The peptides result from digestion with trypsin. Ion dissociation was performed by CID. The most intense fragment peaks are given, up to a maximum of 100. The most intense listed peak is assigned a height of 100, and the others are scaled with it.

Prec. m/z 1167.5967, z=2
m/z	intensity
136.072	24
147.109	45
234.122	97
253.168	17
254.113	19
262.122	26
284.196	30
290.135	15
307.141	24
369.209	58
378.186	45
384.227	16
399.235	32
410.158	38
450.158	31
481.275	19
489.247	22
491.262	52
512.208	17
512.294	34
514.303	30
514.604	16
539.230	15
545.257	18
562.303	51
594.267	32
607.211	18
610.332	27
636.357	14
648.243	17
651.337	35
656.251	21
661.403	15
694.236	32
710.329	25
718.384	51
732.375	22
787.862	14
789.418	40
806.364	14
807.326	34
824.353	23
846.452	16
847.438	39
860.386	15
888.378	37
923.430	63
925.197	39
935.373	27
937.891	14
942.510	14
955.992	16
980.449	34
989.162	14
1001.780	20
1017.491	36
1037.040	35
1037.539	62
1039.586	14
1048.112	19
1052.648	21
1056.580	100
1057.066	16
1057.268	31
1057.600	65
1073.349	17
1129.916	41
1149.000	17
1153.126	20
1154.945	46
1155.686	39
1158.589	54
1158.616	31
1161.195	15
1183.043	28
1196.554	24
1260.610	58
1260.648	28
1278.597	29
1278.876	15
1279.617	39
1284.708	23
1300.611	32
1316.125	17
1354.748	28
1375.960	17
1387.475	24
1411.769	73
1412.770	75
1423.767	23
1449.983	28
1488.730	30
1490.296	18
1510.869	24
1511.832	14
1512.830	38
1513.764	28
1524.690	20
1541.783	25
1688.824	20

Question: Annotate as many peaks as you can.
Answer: 307.141 (y2 +C[Carbamidomethyl]K); 378.186 (y3 +A); 491.262 (y4 +L); 562.303 (y5 +A); 718.384 (y7 +GV); 789.418 (y8 +A); 846.452 (y9 +G); 1056.580 (y11 +PL); 1354.748 (y14 +AQV); 1411.769 (y15 +G); 1510.869 (y16 +V); 1037.040 (y22 2+); 262.122 (b2 +NF); 539.230 (b5 +YGG); 824.353 (b8 +N[Deamidated]GI); 923.430 (b9 +V); 980.449 (b10 +G); 1278.597 (b13 +AQV); 1488.730 (b15 +PL); 942.510 (y10-NH3); 694.236 (b7-NH3); 807.326 (b8-NH3); 1260.610 (b13-H2O); 234.122 (a2); 1158.589 (prec-H2O 2+); 284.196 (int. VAL); 1037.539 (y22 2+ iso1); 1412.770 (y15 iso1)

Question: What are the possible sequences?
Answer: NFYGGN[Deamidated]GIVGAQVPLGAGVALAC[Carbamidomethyl]K
ID confidence: highly likely

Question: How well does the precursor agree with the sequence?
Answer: The m/z calculates to 1167.5992, so the error is -2.1 ppm.